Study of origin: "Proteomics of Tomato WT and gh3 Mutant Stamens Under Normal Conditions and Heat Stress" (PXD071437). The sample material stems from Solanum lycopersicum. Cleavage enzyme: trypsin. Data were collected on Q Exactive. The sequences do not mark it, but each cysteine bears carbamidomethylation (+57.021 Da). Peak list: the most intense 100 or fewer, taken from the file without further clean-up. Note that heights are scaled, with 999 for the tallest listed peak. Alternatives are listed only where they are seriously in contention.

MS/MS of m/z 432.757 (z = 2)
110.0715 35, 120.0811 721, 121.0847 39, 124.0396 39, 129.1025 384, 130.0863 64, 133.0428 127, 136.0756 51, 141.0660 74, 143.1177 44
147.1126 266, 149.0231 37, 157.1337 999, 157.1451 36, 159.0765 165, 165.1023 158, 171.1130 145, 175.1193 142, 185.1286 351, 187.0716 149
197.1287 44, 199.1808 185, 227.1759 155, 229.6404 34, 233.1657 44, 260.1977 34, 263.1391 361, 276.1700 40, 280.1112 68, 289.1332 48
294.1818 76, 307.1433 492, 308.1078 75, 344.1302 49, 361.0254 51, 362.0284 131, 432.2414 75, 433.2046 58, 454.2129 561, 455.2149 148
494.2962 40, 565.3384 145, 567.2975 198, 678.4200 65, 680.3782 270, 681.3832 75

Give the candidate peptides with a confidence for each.
AILIFCK
Certainty: fairly high
Alternative assignments: n/a

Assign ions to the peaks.
147.1126 (y1) | 307.1433 (y2) | 454.2129 (y3) | 567.2975 (y4) | 680.3782 (y5) | 185.1286 (b2) | 129.1025 (y1-H2O) | 130.0863 (y1-NH3) | 289.1332 (y2-H2O) | 157.1337 (a2) | 199.1808 (IL-CO internal) | 227.1759 (IL internal) | 280.1112 (FC-CO internal) | 308.1078 (FC internal) | 120.0811 (immonium F) | 133.0428 (immonium C(cam)) | 121.0847 (immonium F M+1) | 455.2149 (y3 M+1) | 681.3832 (y5 M+1)

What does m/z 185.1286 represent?
m/z 185.1286 is due to b2, that is, the first 2 residues (AI), charge 1+.